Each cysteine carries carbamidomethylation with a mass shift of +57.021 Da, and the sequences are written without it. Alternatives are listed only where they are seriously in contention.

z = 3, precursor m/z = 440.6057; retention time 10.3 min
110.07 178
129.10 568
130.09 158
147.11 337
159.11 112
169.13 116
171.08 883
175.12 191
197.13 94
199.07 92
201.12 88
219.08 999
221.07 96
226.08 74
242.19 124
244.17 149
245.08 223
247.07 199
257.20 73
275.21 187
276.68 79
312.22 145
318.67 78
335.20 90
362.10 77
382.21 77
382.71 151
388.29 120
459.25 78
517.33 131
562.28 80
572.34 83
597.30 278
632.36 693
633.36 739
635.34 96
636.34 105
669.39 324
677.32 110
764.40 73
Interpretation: KKPTPVPLSQPK
Reliability: secure, 99%
Modified residues: none
Theoretical neutral mass: 1318.7973 Da
Error: -1.5 ppm
Bonds covered: 7 of 11
Protein match: Translocation protein SEC63 homolog (SEC63, A0AAA9TG38)
Neutral mass: 1318.795 Da
Stretches of unproven order: P3-P5, S9-Q10
Fragment annotation: 129.10: b2++, 130.09: y1-NH3, 147.11: y1, 244.17: y2, 257.20: b2, 276.68: b5++, 335.20: y6++, 459.25: y4, 572.34: y5, 669.39: y6
Likely co-fragmented peptide: DMDELKK, charge 2, m/z 439.72; its peaks: 247.07: b2, 275.21: y2, 362.10: b3, 388.29: y3, 517.33: y4, 632.36: y5

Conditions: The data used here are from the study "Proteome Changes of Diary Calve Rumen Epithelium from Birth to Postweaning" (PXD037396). Origin (species): Bos taurus. Recorded for this sample: strain: Holstein; material: rumen epithelium. Enzymatic digestion was performed using trypsin. Mass spectrometer: Q Exactive HF. Fragmentation method: HCD.